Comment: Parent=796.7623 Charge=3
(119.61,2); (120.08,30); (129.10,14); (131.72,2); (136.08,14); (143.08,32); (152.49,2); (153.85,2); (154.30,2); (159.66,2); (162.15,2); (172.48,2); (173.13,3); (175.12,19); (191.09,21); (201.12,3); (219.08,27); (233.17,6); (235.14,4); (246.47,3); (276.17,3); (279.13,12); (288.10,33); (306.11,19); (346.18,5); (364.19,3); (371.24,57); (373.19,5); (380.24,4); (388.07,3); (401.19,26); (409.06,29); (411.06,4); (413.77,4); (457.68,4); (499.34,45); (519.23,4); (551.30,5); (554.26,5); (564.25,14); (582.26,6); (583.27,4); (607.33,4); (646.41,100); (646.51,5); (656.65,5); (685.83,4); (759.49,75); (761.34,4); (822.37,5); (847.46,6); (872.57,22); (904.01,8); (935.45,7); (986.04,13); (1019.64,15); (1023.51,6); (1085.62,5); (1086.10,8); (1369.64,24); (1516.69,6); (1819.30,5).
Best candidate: SMSLYLSNKDTEFILFKPVR
How sure: confident, 99%
Chemical formula: C110H174N26O31S; Precursor error: +3.8 ppm; Share of listed intensity explained: 73%; Bonds covered: 11 of 19; Protein match: Conserved oligomeric Golgi complex subunit 3 (COG3, Q96JB2); Position in protein: 767-786; Observed mass: 2387.265 Da
Identified fragments:
(119.61,2) "?"; (120.08,30) "immonium F"; (129.10,14) "?"; (131.72,2) "?"; (136.08,14) "immonium Y"; (143.08,32) "?"; (152.49,2) "?"; (153.85,2) "?"; (154.30,2) "?"; (159.66,2) "?"; (162.15,2) "?"; (172.48,2) "?"; (173.13,3) "int. SL-CO"; (175.12,19) "y1"; (191.09,21) "a2"; (201.12,3) "int. SL"; (219.08,27) "b2"; (233.17,6) "?"; (235.14,4) "?"; (246.47,3) "?"; (276.17,3) "int. FK"; (279.13,12) "?"; (288.10,33) "b3-H2O"; (306.11,19) "b3"; (346.18,5) "int. SLY-H2O"; (364.19,3) "int. SLY"; (371.24,57) "y3"; (373.19,5) "?"; (380.24,4) "y6++"; (388.07,3) "?"; (401.19,26) "b4-H2O"; (409.06,29) "?"; (411.06,4) "?"; (413.77,4) "?"; (457.68,4) "?"; (499.34,45) "y4"; (519.23,4) "?"; (551.30,5) "?"; (554.26,5) "a5"; (564.25,14) "b5-H2O"; (582.26,6) "b5"; (583.27,4) "?"; (607.33,4) "?"; (646.41,100) "y5"; (646.51,5) "?"; (656.65,5) "?"; (685.83,4) "?"; (759.49,75) "y6"; (761.34,4) "?"; (822.37,5) "?"; (847.46,6) "y14++"; (872.57,22) "y7"; (904.01,8) "y15++"; (935.45,7) "?"; (986.04,13) "?"; (1019.64,15) "y8"; (1023.51,6) "?"; (1085.62,5) "?"; (1086.10,8) "?"; (1369.64,24) "b12"; (1516.69,6) "b13"; (1819.30,5) "?".

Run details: This one is from Homo sapiens. For digestion, trypsin was used. MS/MS fragmentation: HCD.